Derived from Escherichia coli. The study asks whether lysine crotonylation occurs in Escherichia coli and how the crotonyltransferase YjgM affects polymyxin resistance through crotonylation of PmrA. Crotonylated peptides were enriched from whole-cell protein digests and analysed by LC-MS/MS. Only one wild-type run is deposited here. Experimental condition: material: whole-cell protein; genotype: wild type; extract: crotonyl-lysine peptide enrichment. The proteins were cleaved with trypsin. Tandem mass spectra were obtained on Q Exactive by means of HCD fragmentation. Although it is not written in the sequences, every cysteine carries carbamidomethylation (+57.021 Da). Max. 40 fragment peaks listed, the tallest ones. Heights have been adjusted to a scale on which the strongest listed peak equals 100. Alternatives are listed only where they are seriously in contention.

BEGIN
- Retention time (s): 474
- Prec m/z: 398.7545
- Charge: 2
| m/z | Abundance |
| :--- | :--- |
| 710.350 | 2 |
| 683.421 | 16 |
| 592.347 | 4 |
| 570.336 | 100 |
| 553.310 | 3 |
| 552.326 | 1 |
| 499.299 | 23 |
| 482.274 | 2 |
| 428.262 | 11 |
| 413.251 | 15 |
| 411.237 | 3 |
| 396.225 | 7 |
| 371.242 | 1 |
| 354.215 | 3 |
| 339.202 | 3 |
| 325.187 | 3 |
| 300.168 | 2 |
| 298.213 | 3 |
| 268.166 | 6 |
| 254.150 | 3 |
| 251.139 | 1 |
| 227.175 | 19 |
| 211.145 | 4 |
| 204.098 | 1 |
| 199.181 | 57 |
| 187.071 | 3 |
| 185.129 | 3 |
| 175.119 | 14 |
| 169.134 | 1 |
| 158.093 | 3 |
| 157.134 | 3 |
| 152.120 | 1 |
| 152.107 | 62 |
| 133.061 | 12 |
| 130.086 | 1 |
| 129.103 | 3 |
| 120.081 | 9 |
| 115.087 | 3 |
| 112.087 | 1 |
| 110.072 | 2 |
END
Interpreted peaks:
175.119	y1
371.242	y2
428.262	y3
499.299	y4
570.336	y5
683.421	y6
227.175	b2
298.213	b3
158.093	y1-17
354.215	y2-17
411.237	y3-17
482.274	y4-17
553.310	y5-17
199.181	a2
157.134	int LA-28
185.129	int LA
254.150	int GK(+68.03)
325.187	int AGK(+68.03)
396.225	int AAGK(+68.03)
112.087	imm R-17
First choice: LLAAGK(+68.03)R (very strong)
Elemental formula: C36H65N11O9
Matched intensity: 67%
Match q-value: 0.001
Taxon: Escherichia coli
Precursor neutral mass: 795.494 Da